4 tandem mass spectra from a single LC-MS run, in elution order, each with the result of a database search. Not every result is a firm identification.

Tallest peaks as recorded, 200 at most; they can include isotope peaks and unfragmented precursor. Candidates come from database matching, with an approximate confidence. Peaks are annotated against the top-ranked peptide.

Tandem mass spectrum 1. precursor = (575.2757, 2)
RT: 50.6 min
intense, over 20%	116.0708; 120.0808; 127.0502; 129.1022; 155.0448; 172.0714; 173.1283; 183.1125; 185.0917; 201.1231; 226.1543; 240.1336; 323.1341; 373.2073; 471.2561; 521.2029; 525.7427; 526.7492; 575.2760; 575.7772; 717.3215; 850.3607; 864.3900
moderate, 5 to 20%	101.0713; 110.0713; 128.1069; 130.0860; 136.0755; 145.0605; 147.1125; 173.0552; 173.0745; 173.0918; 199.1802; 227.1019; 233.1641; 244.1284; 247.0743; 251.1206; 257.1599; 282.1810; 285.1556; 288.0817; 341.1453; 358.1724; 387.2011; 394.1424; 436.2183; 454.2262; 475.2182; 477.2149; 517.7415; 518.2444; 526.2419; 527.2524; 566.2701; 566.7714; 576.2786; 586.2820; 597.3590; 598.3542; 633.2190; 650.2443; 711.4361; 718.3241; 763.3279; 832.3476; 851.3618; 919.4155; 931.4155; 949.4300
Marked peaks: 116.0708 = y1 +P, 173.0918 = y2 +G, 244.1284 = y3 +A, 650.2443 = y7, 763.3279 = y8 +I, 850.3607 = y9 +S, 949.4300 = y10 +V, 201.1231 = b2 +VT, 832.3476 = y9-18, 931.4155 = y10-18, 183.1125 = b2-18, 282.1810 = b3-18, 173.1283 = a2, 566.2701 = precursor-18^2, 575.2760 = precursor^2, 240.1336 = internal APA, 566.7714 = precursor-18^2 iso1, 575.7772 = precursor^2 iso1, 576.2786 = precursor^2 iso2, 851.3618 = y9 iso1
Potential peptides: {"VTVSIEAPAAGP and a calcium ion in place of two protons (+37.947 Da), position not fixed by the fragments": "90%"}
Protein: Carboxypeptidase N subunit 2 (Cpn2, Q9DBB9)

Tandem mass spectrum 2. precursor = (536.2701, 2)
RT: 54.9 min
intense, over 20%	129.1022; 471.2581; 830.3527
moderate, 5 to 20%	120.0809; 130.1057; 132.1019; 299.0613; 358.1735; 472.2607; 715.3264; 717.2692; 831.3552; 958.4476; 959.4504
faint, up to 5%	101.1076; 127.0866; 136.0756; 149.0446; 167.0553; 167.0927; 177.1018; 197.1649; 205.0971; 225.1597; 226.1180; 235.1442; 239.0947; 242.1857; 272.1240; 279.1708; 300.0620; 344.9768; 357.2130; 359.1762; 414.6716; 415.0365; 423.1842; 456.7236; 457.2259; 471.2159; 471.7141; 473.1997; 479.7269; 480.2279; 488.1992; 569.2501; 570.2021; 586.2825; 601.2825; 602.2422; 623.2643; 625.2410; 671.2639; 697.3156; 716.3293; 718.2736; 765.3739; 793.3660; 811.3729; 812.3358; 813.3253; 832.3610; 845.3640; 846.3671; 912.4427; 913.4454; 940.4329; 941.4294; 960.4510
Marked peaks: nothing assigned
Potential peptides: no peptide assigned

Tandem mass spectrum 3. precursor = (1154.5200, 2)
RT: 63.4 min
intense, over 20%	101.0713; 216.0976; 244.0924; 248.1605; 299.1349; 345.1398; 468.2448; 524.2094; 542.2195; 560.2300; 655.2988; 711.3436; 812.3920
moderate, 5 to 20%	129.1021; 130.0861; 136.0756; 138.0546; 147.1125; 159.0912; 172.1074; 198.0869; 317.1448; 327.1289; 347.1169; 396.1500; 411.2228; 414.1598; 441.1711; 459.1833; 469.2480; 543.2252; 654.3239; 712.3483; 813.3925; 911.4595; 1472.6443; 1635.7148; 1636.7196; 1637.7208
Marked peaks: 147.1125 = y1 +K, 248.1605 = y2 +T, 411.2228 = y3 +Y, 468.2448 = y4 +G, 654.3239 = y5 +W, 711.3436 = y6 +G, 812.3920 = y7 +T, 911.4595 = y8 +V, 1635.7148 = y13, 244.0924 = b2 +(cam)-AD, 345.1398 = b3 +T, 459.1833 = b4 +N, 560.2300 = b5 +T, 129.1021 = y1-18, 130.0861 = y1-17, 327.1289 = b3-18, 441.1711 = b4-18, 542.2195 = b5-18, 655.2988 = b6-18, 101.0713 = a1, 216.0976 = a2, 317.1448 = a3, 347.1169 = internal C(cam)W, 136.0756 = imm Y, 159.0912 = imm W, 469.2480 = y4 iso1, 543.2252 = b5-18 iso1, 712.3483 = y6 iso1, 813.3925 = y7 iso1, 1636.7196 = y13 iso1, 1637.7208 = y13 iso2
Potential peptides: {"(cam)-ADTNTIYTNC(cam)WVTGWGYTK": "75%"}

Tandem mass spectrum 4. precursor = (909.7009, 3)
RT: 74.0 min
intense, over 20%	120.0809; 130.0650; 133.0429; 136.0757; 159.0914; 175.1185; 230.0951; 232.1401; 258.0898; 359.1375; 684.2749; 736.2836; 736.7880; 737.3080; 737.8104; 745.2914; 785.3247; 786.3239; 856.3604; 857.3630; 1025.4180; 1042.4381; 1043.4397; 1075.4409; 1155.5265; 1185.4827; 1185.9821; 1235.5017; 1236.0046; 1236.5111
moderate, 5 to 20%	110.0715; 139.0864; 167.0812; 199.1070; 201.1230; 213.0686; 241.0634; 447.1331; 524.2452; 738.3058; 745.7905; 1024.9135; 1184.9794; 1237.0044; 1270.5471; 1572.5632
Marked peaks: 175.1185 = y1 +R, 232.1401 = y2 +G, 524.2452 = y4 +YE, 684.2749 = y5 +C(cam), 785.3247 = y6 +T, 856.3604 = y7 +A, 1042.4381 = y8 +W, 1155.5265 = y9 +L, 1270.5471 = y10 +D, 1184.9794 = y19^2, 1235.5017 = y20^2 +T, 258.0898 = b2 +C(cam)P, 359.1375 = b3 +T, 1572.5632 = b13, 1025.4180 = y8-17, 133.0429 = a1, 230.0951 = a2, 199.1070 = internal PT, 120.0809 = imm F, 136.0757 = imm Y, 159.0914 = imm W, 786.3239 = y6 iso1, 857.3630 = y7 iso1, 1043.4397 = y8 iso1, 1185.4827 = y19^2 iso1, 1185.9821 = y19^2 iso2, 1236.0046 = y20^2 iso1, 1236.5111 = y20^2 iso2, 1237.0044 = y20^2 iso3
Potential peptides: {"C(cam)PTGYTGYFC(cam)DLDLWATC(cam)YEGR, carrying a sodium ion in place of a proton (+21.982 Da) at an undetermined site": "90%"}
Protein: Coagulation factor XII (F12, Q80YC5)

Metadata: Sampled organism(s): Mus musculus. Sample details: strain: CD1; material: plasma; extract: heparin-bound fraction; health: normal pancreas. Digestion: trypsin. Acquisition instrument: Q Exactive.